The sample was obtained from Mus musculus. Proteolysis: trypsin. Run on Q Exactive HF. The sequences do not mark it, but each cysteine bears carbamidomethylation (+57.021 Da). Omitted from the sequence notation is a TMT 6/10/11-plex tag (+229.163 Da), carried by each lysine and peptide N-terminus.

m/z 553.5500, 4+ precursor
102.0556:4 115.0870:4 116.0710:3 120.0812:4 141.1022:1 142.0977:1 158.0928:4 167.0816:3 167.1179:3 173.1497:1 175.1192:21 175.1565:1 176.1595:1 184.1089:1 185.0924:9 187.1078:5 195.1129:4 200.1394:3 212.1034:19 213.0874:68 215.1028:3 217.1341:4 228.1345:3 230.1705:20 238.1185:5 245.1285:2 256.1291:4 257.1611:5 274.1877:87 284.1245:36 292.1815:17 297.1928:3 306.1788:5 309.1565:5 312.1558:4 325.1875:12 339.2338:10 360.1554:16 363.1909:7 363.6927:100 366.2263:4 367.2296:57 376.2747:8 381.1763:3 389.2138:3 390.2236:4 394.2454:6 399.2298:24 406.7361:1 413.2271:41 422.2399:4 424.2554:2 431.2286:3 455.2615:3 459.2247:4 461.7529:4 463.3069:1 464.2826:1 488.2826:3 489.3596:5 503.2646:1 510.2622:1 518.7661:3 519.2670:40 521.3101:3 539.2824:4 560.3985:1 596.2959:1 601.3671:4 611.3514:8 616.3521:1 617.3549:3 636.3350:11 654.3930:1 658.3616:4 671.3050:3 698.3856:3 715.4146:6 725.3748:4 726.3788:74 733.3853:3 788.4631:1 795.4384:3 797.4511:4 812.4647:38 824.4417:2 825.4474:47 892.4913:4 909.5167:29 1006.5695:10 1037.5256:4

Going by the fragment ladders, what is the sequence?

For the precursor at m/z 553.5500 in charge state 4+, the neutral mass is 2210.171 Da.

From a start of water plus a proton (19.018), the y ions read from the C-terminal end:
y1 175.1192: +156.1014 = R
y2 274.1877: +99.0685 = V
y3 389.2138: +115.0261 = D
y4 488.2826: +99.0688 = V
y5 601.3671: +113.0845 = L/I
y6 715.4146: +114.0475 = N
y7 812.4647: +97.0501 = P
y8 909.5167: +97.0520 = P
y9 1006.5695: +97.0528 = P
Taking the last y ion from MH+ leaves 1204.61 = a stretch of undetermined residues

With a proton (1.007) as the starting point, the b ladder from the N-terminus reads:
b1 367.2296: +366.2223 = H with the terminal +229.16
b2 464.2826: +97.0530 = P
b3 611.3514: +147.0688 = F
b4 726.3788: +115.0274 = D
b5 825.4474: +99.0686 = V
b7 1037.5256: +212.0782 = possibly D + P (order not shown)

Across the two ladders, b 1037.5256 to the complement of y 1006.5695: 168.09 = possibly A + P (order not shown)

Reading, N- to C-terminus: HPFDV{212.0782}{168.09}PPPNLVDVR (unresolved stretches are given as masses). Leu and Ile weigh the same, so both are written L.

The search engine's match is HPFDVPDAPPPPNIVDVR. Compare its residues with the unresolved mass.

PD accounts for the 212.0782 gap (calc. 212.080).
AP accounts for the 168.09 gap (calc. 168.090).
Whole peptide: calculated 2210.169 Da, measured 2210.171.

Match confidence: very high, 99%
Assignments: immonium F = 120.08, y1-NH3 = 158.09, y1 = 175.12, internal PN-CO = 184.11, internal PD-CO = 185.09, internal DV-CO = 187.11, y3++ = 195.11, internal NI-CO = 200.14, internal PN = 212.10, internal PD = 213.09, internal DV = 215.10, internal PF-CO = 217.13, internal NI = 228.13, intact tag = 230.17, internal PF = 245.13, y2-NH3 = 257.16, y2 = 274.19, internal PDA = 284.12, y5-H2O++ = 292.18, b3++ = 306.18, internal PPN = 309.16, internal DVP = 312.16, internal PNI = 325.19, a1 = 339.23, internal PFD = 360.16, b4++ = 363.69, b1 = 367.23, internal PDAP = 381.18, y3 = 389.21, y7++ = 406.74, b5++ = 413.23, internal PPNI = 422.24, internal PNIV = 424.26, y8++ = 455.26, internal PFDV = 459.22, b6++ = 461.75, b2 = 464.28, y4 = 488.28, internal PPPPN = 503.26, b7-H2O++ = 510.26, b7++ = 519.27, internal PPNIV = 521.31, internal PNIVD = 539.28, y5 = 601.37, b3 = 611.35, internal PPNIVD = 636.34, internal PFDVPD = 671.31, y6-NH3 = 698.39, y6 = 715.41, b4 = 726.38, y7-NH3 = 795.44, a5 = 797.45, y7 = 812.46, b5 = 825.45, y8-NH3 = 892.49, y8 = 909.52, y9 = 1006.57, b7 = 1037.53